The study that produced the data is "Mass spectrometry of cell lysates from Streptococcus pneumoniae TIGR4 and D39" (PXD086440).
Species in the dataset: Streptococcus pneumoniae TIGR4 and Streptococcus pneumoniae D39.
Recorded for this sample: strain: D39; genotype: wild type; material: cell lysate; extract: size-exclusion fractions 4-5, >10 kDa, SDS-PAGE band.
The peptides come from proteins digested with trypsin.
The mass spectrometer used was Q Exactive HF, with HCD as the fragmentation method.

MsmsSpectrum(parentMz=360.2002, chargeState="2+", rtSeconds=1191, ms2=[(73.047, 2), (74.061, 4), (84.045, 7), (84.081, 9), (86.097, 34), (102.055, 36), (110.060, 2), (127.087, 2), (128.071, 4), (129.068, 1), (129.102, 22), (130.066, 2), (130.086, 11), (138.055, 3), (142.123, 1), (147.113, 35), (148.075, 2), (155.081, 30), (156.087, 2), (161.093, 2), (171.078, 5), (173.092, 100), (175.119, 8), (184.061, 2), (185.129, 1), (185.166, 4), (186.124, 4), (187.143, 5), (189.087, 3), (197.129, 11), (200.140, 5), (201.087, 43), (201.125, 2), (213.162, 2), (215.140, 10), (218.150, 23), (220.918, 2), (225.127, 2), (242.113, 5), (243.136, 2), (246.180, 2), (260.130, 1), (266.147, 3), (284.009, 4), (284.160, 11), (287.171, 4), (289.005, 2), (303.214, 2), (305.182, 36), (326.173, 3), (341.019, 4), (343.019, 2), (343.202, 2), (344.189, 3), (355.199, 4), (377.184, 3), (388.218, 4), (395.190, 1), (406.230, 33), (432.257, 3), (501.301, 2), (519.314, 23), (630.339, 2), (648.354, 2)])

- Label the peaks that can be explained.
  * 147.11 = y1+ +K
* 218.15 = y2+ +A
* 305.18 = y3+ +S
* 406.23 = y4+ +T
* 519.31 = y5+ +I
* 648.35 = y6+ +E
* 201.09 = b2+ +AE
* 129.10 = y1-H2O+
* 130.09 = y1-NH3+
* 200.14 = y2-H2O+
* 201.13 = y2-NH3+
* 287.17 = y3-H2O+
* 388.22 = y4-H2O+
* 501.30 = y5-H2O+
* 173.09 = a2+
* 161.09 = int. TS-CO
* 171.08 = int. TS-H2O
* 187.14 = int. IT-CO
* 189.09 = int. TS
* 197.13 = int. IT-H2O
* 215.14 = int. IT
* 243.14 = int. EI
* 74.06 = T immonium
* 84.05 = E-H2O immonium
* 84.08 = K-NH3 immonium
* 86.10 = L/I immonium
* 102.06 = E immonium

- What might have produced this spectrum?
  1) AEITSAK, probability 99%